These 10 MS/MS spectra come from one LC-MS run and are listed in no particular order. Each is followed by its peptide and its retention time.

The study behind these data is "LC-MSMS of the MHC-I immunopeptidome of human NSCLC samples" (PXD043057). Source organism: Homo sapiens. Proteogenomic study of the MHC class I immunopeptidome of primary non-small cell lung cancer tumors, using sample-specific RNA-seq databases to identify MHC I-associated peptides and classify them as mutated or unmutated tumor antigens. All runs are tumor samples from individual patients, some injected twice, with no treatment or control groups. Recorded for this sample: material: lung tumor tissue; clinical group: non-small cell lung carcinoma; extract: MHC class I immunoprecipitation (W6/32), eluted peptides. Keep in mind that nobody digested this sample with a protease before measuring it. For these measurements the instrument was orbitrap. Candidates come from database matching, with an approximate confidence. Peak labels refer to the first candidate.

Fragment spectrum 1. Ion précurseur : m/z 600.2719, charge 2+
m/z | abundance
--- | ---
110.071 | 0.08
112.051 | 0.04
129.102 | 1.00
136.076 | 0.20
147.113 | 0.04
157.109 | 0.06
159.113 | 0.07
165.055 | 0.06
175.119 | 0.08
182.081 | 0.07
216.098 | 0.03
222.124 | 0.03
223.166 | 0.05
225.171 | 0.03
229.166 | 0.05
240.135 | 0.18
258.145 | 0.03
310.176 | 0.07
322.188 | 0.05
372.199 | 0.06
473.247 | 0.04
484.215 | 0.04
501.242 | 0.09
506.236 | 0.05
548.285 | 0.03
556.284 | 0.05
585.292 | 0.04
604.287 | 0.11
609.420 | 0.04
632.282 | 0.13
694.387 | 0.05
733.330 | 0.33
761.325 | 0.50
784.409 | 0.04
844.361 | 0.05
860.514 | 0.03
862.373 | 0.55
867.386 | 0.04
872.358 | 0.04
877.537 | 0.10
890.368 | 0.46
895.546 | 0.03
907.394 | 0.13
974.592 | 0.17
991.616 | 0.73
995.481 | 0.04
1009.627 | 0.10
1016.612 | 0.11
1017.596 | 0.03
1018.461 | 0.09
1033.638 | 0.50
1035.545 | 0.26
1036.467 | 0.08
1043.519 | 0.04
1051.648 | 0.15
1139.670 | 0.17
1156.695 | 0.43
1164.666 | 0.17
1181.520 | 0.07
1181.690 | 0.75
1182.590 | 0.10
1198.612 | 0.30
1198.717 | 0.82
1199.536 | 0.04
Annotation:
182.081  y1 +Y
310.176  y2 +K
216.098  b2 +SQ
372.199  b3 +R
501.242  b4 +E
632.282  b5 +M
761.325  b6 +E
890.368  b7 +E
1018.461  b8 +K
484.215  b4-NH3
872.358  b7-H2O
473.247  a4
604.287  a5
733.330  a6
862.373  a7
1199.536  prec
136.076  immonium Y
Leading candidate: SQREMEEKY, probability 99%
tR = 19.5 min

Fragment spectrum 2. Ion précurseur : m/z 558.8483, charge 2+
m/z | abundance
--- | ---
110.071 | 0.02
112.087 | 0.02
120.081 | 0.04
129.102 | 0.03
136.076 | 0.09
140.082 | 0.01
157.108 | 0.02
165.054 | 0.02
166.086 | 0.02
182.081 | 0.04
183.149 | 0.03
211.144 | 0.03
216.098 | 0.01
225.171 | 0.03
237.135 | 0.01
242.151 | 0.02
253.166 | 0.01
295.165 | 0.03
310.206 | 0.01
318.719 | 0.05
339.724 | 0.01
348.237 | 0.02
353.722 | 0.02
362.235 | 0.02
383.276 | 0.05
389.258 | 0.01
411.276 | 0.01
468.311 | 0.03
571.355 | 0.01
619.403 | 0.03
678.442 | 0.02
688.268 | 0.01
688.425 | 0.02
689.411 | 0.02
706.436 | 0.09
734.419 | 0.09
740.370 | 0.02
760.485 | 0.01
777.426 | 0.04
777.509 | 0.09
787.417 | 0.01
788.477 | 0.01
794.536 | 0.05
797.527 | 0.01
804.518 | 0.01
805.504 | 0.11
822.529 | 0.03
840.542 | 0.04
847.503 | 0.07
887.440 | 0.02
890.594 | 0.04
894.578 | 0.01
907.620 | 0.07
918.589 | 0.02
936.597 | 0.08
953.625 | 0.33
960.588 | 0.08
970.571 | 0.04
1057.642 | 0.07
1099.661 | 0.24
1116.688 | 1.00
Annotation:
182.081  y1 +Y
295.165  y2 +L
734.419  y6
847.503  y7 +I
960.588  y8 +I
383.276  b3 +RII
318.719  b5^2+ +PR
362.235  b6^2+ +S
822.529  b7 +V
468.311  b8^2+ +L
253.166  b2-NH3
619.403  b5-NH3
310.206  b5-NH3^2+
706.436  b6-NH3
353.722  b6-NH3^2+
804.518  b7-H2O
805.504  b7-NH3
918.589  b8-NH3
794.536  a7
1116.688  prec
112.087  immonium R-NH3
136.076  immonium Y
Leading candidate: RIIPRSVLY, probability 99%
tR = 45.7 min

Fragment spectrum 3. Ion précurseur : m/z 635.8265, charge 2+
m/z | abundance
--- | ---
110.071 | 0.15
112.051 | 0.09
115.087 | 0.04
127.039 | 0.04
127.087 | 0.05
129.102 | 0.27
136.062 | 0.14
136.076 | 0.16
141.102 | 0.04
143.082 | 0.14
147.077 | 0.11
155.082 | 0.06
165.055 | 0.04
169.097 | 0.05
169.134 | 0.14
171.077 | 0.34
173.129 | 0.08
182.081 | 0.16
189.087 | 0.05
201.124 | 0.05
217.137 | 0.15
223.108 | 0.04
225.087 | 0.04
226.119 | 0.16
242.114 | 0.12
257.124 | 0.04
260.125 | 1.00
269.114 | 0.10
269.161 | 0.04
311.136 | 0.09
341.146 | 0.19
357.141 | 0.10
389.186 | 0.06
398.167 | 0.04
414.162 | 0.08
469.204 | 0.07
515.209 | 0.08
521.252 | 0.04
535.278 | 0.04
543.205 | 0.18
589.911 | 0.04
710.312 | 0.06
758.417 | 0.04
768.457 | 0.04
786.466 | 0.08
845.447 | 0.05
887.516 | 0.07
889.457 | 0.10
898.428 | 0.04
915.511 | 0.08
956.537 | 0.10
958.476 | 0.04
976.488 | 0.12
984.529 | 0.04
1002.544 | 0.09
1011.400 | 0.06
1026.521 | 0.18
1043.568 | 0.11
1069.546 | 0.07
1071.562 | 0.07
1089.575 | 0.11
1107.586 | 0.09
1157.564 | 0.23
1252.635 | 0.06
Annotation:
182.081  y1 +Y
269.114  y2 +S
898.428  y7
1026.521  y8 +K
1157.564  y9 +M
786.466  b6
915.511  b7 +E
1002.544  b8 +S
1089.575  b9 +S
768.457  b6-H2O
984.529  b8-H2O
1071.562  b9-H2O
217.137  a2
887.516  a7
136.076  immonium Y
Leading candidate: IMKRKEESSY, probability 99%
tR = 14.4 min

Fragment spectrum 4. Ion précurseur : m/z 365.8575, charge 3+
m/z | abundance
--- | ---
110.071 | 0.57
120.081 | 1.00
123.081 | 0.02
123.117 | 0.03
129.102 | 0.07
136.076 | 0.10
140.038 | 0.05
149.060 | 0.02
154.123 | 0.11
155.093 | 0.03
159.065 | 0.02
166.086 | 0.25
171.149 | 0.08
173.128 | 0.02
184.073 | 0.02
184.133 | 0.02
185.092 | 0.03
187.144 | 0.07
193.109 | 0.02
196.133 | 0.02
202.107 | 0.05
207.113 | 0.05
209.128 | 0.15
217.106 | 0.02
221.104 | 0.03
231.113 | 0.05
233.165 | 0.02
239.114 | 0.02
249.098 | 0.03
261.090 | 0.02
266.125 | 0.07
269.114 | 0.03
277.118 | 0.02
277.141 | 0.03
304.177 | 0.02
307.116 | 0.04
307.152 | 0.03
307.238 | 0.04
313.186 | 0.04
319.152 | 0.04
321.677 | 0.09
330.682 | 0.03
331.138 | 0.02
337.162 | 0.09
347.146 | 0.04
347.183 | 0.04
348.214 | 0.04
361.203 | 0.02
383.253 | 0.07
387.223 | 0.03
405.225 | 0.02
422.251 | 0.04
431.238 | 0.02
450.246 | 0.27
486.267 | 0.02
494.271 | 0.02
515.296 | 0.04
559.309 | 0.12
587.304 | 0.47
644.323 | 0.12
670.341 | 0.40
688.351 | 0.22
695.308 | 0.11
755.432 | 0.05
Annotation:
166.086  y1 +F
266.125  b2 +HQ
337.162  b3 +A
450.246  b4 +I
587.304  b5 +H
688.351  b6 +T
277.118  y2-H2O
249.098  b2-NH3
319.152  b3-H2O
670.341  b6-H2O
422.251  a4
559.309  a5
221.104  internal-HT-H2O
239.114  internal-HT
313.186  internal-QAI
110.071  immonium H
120.081  immonium F
Leading candidate: HQAIHTIEF, probability 99%
tR = 48.0 min

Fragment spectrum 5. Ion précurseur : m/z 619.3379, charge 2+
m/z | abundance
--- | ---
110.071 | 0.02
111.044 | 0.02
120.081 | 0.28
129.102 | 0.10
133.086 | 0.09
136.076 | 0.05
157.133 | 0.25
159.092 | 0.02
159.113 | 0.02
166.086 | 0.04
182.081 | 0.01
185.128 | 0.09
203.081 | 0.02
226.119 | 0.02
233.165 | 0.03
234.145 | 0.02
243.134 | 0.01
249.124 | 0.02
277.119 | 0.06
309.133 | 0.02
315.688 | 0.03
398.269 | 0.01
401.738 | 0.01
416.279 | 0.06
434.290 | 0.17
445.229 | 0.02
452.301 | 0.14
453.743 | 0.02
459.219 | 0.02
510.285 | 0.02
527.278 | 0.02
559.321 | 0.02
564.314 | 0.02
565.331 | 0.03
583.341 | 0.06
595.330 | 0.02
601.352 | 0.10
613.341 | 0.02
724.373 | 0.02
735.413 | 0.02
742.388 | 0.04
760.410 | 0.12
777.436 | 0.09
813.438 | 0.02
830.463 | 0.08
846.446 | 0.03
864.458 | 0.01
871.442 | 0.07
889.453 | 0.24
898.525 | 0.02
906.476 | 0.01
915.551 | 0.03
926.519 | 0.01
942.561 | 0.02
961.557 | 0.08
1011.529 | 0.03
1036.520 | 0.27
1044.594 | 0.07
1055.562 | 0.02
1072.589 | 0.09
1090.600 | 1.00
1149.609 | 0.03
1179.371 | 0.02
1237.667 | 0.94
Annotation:
166.086  y1 +F
564.314  y4 +RIE
777.436  y6 +GR
906.476  y7 +E
453.743  y7^2+
527.278  y8^2+ +F
185.128  b2 +AL
830.463  b7
1072.589  b9 +IE
277.119  y2-H2O
760.410  y6-NH3
889.453  y7-NH3
445.229  y7-NH3^2+
1036.520  y8-NH3
1149.609  y9-NH3
813.438  b7-NH3
926.519  b8-NH3
1055.562  b9-NH3
157.133  a2
1044.594  a9
1237.667  prec
120.081  immonium F
Leading candidate: ALFEGRRIEF, probability 99%
tR = 58.6 min

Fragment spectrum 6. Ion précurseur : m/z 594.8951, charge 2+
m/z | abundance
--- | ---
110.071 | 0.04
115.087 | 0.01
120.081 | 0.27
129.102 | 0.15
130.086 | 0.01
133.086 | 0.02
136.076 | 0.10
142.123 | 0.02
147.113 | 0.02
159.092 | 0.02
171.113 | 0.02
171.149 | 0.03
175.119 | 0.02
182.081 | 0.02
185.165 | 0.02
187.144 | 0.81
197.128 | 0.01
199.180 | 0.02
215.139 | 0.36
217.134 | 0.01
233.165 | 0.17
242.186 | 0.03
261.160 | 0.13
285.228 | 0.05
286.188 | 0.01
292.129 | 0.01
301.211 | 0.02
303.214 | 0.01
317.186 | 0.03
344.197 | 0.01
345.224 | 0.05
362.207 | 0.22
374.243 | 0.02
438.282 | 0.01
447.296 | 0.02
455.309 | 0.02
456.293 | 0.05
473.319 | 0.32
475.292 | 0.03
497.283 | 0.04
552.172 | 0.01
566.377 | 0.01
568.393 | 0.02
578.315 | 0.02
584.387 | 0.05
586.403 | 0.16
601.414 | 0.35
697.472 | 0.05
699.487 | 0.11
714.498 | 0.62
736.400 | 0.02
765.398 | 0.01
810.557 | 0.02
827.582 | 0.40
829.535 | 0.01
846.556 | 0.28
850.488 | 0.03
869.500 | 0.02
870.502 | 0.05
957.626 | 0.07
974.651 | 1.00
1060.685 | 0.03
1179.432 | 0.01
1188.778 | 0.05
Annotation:
147.113  y1 +K
303.214  y2 +R
473.319  y4 +GL
601.414  y5 +K
301.211  y5^2+
714.498  y6 +I
827.582  y7 +I
974.651  y8 +F
215.139  b2 +TI
362.207  b3 +F
475.292  b4 +I
129.102  y1-H2O
130.086  y1-NH3
286.188  y2-NH3
455.309  y4-H2O
456.293  y4-NH3
584.387  y5-NH3
697.472  y6-NH3
810.557  y7-NH3
957.626  y8-NH3
197.128  b2-H2O
344.197  b3-H2O
187.144  a2
447.296  a4
1188.778  prec
171.113  internal-GL
233.165  internal-IF-CO
242.186  internal-IK
261.160  internal-IF
374.243  internal-IFI
120.081  immonium F
Leading candidate: TIFIIKGLRK, probability 99%
tR = 48.8 min

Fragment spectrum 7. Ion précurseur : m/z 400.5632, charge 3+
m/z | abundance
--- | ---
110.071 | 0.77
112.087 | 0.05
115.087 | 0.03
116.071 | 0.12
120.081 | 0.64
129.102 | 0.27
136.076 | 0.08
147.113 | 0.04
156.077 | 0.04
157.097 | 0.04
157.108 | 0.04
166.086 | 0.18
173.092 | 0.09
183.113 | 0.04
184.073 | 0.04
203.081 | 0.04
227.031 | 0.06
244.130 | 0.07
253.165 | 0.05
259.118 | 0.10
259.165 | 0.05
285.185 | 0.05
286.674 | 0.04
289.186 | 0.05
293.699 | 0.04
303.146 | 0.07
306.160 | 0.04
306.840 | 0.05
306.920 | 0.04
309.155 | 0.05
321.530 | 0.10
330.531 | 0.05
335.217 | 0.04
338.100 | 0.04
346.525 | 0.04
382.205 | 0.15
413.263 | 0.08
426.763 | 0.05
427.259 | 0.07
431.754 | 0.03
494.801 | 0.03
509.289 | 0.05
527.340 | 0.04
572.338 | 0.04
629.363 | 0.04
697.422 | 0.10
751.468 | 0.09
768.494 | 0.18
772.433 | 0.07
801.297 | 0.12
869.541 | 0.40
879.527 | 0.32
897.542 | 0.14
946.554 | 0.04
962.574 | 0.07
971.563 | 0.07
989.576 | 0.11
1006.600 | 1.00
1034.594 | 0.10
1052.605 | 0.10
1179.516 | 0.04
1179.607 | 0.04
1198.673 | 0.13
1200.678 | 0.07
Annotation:
166.086  y1 +F
303.146  y2 +H
413.263  b3 +RQK
285.185  b4^2+ +R
697.422  b5 +Q
897.542  b7 +VT
1034.594  b8 +H
879.527  b7-H2O
509.289  b8-NH3^2+
869.541  a7
1006.600  a8
110.071  immonium H
112.087  immonium R-NH3
120.081  immonium F
Leading candidate: RQKRQVTHF, probability 99%
tR = 16.1 min

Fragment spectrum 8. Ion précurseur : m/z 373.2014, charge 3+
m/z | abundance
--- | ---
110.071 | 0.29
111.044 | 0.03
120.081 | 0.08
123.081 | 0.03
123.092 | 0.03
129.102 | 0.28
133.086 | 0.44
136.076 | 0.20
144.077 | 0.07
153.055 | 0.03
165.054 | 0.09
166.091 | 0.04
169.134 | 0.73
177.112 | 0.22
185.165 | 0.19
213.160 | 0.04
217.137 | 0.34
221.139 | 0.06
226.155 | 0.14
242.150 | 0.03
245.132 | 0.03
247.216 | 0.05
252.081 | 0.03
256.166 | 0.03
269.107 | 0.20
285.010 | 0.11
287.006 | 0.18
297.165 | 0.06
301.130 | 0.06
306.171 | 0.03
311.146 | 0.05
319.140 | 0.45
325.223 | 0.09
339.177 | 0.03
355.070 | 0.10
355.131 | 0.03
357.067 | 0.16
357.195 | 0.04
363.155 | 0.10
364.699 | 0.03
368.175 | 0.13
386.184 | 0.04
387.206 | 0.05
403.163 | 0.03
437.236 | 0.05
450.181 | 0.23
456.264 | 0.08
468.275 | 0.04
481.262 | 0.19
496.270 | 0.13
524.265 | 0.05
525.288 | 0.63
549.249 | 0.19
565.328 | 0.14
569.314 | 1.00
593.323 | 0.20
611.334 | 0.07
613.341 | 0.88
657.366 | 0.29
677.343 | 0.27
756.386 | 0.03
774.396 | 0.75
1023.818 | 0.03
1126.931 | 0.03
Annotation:
319.140  y2 +HY
450.181  y3 +M
549.249  y4 +V
677.343  y5 +K
339.177  y5^2+
774.396  y6 +P
213.160  b2 +VL
301.130  y2-H2O
185.165  a2
325.223  internal-PKV
357.195  internal-MPK
368.175  internal-VMH
456.264  internal-MPKV
496.270  internal-KVMH
593.323  internal-PKVMH
110.071  immonium H
136.076  immonium Y
Leading candidate: VLMPKVMHY, probability 99%
tR = 46.6 min

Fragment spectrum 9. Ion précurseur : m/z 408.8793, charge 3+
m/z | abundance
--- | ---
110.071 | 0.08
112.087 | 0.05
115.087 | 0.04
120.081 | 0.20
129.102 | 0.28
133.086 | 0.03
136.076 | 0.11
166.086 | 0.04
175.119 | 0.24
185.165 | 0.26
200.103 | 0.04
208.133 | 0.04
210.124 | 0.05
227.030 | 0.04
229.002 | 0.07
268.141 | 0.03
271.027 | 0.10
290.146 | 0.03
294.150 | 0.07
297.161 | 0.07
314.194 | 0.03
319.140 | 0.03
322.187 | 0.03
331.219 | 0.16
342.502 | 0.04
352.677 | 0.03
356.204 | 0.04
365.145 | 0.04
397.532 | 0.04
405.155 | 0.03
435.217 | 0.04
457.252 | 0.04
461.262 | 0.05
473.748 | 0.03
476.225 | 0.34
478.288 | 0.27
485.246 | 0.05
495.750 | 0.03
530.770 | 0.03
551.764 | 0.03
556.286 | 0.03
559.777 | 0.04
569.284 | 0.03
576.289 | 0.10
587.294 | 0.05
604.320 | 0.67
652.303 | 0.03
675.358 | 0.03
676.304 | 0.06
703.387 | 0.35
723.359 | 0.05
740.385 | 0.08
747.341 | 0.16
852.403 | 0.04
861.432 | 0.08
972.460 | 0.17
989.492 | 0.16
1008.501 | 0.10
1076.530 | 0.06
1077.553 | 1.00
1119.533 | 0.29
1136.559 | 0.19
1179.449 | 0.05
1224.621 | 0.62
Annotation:
166.086  y1 +F
322.187  y2 +R
478.288  y3 +R
297.161  y4^2+ +D
740.385  y5 +F
435.217  y6^2+ +E
200.103  b2 +AQ
356.204  b3 +R
485.246  b4 +E
747.341  b6 +FD
461.262  y3-NH3
576.289  y4-NH3
723.359  y5-NH3
852.403  y6-NH3
1008.501  y7-NH3
1136.559  y8-NH3
457.252  a4
1224.621  prec
112.087  immonium R-NH3
120.081  immonium F
Leading candidate: AQREFDRRF, probability 99%
tR = 28.7 min

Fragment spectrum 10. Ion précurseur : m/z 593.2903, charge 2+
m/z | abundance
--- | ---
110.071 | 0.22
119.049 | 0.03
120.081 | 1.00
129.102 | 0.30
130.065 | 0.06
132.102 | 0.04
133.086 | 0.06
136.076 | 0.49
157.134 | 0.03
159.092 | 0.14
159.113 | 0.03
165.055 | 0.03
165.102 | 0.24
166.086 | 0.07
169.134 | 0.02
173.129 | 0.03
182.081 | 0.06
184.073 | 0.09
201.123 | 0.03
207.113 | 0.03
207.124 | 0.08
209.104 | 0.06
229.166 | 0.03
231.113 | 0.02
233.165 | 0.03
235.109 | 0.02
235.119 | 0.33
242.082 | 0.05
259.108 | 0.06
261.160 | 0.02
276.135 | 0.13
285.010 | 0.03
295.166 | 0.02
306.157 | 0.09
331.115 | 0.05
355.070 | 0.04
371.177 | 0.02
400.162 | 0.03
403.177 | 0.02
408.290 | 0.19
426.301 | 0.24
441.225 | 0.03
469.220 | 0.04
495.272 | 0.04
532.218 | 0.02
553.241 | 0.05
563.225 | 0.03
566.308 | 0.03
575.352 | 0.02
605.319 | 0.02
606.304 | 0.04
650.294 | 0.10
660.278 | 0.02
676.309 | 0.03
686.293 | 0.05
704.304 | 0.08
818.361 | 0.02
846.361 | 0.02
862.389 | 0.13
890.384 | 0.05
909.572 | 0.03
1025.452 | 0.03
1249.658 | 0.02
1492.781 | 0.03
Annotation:
182.081  y1 +Y
553.241  y4 +HAY
650.294  y5 +P
276.135  b2 +FQ
259.108  b2-NH3
306.157  internal-PHA
469.220  internal-PHAY
495.272  internal-FLPH
110.071  immonium H
120.081  immonium F
136.076  immonium Y
Leading candidate: FQFLPHAYY, probability 99%
tR = 66.3 min